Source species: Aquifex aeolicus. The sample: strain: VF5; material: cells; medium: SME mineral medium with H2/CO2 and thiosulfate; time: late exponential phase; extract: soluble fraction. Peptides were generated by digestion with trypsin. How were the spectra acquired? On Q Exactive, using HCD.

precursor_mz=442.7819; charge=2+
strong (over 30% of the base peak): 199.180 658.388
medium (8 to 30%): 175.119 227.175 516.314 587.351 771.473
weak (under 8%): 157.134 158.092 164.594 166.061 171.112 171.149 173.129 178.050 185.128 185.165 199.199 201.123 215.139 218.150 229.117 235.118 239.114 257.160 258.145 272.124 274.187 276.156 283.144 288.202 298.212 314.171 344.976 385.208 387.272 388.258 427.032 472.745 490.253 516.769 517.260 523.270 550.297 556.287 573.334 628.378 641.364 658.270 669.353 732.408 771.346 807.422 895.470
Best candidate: LLAAEIVR (confidence 99%)
Modifications: none | Molecular formula: C40H73N11O11 | Share of listed intensity explained: 79% | Bonds covered: 7 of 7 | Protein match: GTPase Era (era, O67800)
Assigned peaks: 175.119 [y1], 274.187 [y2], 387.272 [y3], 516.314 [y4], 587.351 [y5], 658.388 [y6], 771.473 [y7], 227.175 [b2], 298.212 [b3], 158.092 [y1-NH3], 257.160 [y2-NH3], 641.364 [y6-NH3], 199.180 [a2], 157.134 [internal LA-CO], 185.128 [internal LA], 272.124 [internal AAE], 314.171 [internal AEI], 385.208 [internal LAAE]